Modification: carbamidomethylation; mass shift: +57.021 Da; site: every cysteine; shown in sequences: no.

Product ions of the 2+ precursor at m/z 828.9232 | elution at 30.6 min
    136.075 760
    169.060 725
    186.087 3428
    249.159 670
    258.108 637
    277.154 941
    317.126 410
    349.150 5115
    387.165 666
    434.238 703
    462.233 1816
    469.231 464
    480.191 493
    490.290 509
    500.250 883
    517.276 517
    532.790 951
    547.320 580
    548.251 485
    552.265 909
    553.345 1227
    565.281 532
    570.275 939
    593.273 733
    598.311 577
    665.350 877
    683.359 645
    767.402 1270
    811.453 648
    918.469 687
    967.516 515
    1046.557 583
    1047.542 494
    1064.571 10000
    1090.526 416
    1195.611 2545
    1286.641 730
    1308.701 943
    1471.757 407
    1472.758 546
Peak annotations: 1064.571 = y10+, 349.150 = b3+, 186.087 = b2+, 1195.611 = y11+, 462.233 = b4+, 767.402 = y7+, 532.790 = y10++, 1308.701 = y12+, 277.154 = int. YL, 136.075 = immonium Y, 593.273 = b5+, 169.060 = b2-NH3+, 434.238 = a4+, 249.159 = int. YL-CO, 1046.557 = y10-H2O+, 547.320 = y5+, 598.311 = y11++, 1472.758 = y13+ iso1, 565.281 = a5+, 967.516 = y9+, 1047.542 = y10-NH3+, 1471.757 = y13+
Possible sequences:
1. GQYLMPSIGYGTNKK [99%]
PTMs: none | Elemental formula: C74H117N19O22S | Cleavages seen: 7 of 14 | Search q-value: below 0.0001 | From protein: 60S ribosomal protein L32 (NEZAVI_LOCUS2693, A0A9P0E7W0) | Measured neutral mass: 1655.832 Da | Stretches of unproven order: G1-Q2, S7-I8, G9-Y10, G11-K15

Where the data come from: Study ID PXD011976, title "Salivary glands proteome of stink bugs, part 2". Taxon: Nezara viridula. Sample details: material: salivary glands; sex and stage: mature female; extract: soluble protein extract, trypsin digest. The digestion used trypsin. Instrument used: Q Exactive Plus.